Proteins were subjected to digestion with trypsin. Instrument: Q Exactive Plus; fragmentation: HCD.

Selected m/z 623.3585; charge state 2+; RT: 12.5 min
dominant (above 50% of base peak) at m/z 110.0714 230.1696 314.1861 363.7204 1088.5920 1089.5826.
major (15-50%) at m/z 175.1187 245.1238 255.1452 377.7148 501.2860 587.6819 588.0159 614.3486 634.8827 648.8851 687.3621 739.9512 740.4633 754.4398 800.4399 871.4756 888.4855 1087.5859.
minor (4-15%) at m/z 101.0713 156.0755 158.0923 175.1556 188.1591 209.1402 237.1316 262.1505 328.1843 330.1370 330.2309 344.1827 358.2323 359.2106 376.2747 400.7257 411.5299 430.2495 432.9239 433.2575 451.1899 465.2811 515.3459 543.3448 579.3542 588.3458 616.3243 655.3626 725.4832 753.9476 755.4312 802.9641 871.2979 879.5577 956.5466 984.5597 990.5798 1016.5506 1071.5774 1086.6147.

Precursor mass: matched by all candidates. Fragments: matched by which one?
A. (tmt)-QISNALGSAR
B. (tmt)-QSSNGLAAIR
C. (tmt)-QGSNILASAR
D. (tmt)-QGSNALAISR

Choice D ((tmt)-QGSNALAISR).

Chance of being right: 0.99
Fragment assignments:
y1 175.12
y2 262.15
y9 888.49
b1 358.23
b4 616.32
b5 687.36
b6 800.44
b7 871.48
b8 984.56
y1-NH3 158.09
y2-NH3 245.12
y7-H2O^2 363.72
a1 330.23
parent-H2O^2 614.35
immonium Q 101.07
intact tag 230.17